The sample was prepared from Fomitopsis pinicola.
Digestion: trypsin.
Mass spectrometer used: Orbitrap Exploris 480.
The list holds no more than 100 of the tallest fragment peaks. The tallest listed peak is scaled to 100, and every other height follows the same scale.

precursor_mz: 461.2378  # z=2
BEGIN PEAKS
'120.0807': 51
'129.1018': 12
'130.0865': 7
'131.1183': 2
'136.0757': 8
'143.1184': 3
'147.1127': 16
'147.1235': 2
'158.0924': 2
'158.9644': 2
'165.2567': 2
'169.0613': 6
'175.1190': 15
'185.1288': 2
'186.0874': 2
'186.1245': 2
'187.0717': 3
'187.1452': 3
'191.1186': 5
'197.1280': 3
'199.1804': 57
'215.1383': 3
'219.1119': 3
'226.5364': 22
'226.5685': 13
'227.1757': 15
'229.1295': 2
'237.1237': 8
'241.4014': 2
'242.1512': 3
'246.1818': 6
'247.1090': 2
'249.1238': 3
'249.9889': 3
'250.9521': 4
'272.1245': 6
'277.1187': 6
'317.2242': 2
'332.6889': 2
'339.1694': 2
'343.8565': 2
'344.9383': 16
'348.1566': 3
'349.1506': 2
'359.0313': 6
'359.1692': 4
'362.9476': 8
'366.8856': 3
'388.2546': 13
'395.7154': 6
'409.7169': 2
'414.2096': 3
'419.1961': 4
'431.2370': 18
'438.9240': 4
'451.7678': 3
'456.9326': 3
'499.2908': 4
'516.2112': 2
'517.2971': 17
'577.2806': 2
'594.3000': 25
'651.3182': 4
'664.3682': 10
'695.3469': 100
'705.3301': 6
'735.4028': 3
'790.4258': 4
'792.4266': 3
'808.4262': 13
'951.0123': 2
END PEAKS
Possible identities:
  EGAFEAAVK, 0.99
Formula: C41H64N10O14
Monoisotopic mass: 920.4603 Da
Error: +0.8 ppm
Bond coverage: 8 of 8
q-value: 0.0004
Order not shown by the fragments: none
Peaks accounted for: 120.08 = imm F | 129.10 = y(1)-18 | 130.09 = y(1)-17 | 147.11 = y(1) | 169.06 = b(2)-18 | 187.07 = b(2) | 242.15 = internal AAV | 246.18 = y(2) | 272.12 = internal EAA | 317.22 = y(3) | 332.69 = y(6)^2 | 348.16 = internal AFE | 388.25 = y(4) | 419.20 = internal AFEA | 499.29 = y(5)-18 | 516.21 = b(5)-18 | 517.30 = y(5) | 664.37 = y(6) | 735.40 = y(7) | 792.43 = y(8)